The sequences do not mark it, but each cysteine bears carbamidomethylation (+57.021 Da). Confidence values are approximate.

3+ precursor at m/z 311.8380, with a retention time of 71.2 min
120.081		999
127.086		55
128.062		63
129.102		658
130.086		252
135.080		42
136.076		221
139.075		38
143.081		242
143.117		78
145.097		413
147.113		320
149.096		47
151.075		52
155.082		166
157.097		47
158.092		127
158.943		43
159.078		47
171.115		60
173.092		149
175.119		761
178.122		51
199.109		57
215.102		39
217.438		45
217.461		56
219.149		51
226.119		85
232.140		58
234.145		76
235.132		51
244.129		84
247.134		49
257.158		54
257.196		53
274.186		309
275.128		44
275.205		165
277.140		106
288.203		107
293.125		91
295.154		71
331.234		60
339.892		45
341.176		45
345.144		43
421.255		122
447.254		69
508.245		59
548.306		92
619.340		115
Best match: TAAAATGDKK
How sure: firm
Mods: none; Elemental formula: C38H68N12O15; Calculated mass: 932.4927 Da; Mass error: -0.6 ppm; Intensity explained: 36%; Backbone bonds with an ion: 7 of 9; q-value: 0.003; Protein match: Histone H2B (htb1, Q4WWC5); Protein's organism: Aspergillus fumigatus; Neutral mass: 932.492 Da; Residues the ladder does not order: T1-A2, G7-D8
Assigned peaks: 129.102 y1-18, 130.086 y1-17, 145.097 a2, 147.113 y1, 155.082 b2-18, 173.092 b2, 226.119 b3-18, 244.129 b3, 257.196 y2-18, 275.205 y2, 447.254 y4, 548.306 y5, 619.340 y6

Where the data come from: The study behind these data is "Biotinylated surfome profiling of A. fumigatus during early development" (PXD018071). Source organism: Aspergillus fumigatus CEA10. Recorded for this sample: strain: CEA10; extract: SDS buffer extract. Digestion enzyme: trypsin. The spectra were recorded on Q Exactive HF.